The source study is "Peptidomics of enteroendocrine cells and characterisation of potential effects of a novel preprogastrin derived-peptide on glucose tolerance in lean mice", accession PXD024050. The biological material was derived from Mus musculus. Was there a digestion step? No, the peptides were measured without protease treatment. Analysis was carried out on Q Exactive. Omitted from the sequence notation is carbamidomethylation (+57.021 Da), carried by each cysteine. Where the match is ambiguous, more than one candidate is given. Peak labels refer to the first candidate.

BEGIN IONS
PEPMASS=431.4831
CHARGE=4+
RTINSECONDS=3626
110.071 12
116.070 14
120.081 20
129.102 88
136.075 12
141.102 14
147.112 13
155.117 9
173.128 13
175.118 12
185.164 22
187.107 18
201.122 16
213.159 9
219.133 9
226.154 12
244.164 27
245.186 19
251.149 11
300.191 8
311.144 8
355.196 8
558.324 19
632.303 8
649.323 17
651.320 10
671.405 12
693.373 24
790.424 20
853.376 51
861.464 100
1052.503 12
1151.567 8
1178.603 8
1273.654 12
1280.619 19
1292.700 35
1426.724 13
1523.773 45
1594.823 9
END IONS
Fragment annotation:
  147.112 y_1 +K
  244.164 y_2 +P
  187.107 y_3^2+ +E
  558.324 y_5 +GK
  671.405 y_6 +L
  1426.724 y_13
  1523.773 y_14 +P
  1594.823 y_15 +A
  1052.503 b_10
  129.102 y_1-H2O
  226.154 y_2-H2O
  355.196 y_3-H2O
  651.320 PGPRQD internal
Likeliest peptide: KAPGPRQDSDLGKEPK (firm, 99%)
Modifications: none; Molecular formula: C73H123N23O25; Matched intensity: 36%; Backbone bonds with an ion: 8 of 15; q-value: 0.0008; From protein: Leiomodin-1 (Lmod1, Q8BVA4); Location: 111-126; Precursor neutral mass: 1721.903 Da; Residues whose order the peaks leave open: G4-D10, G12-K13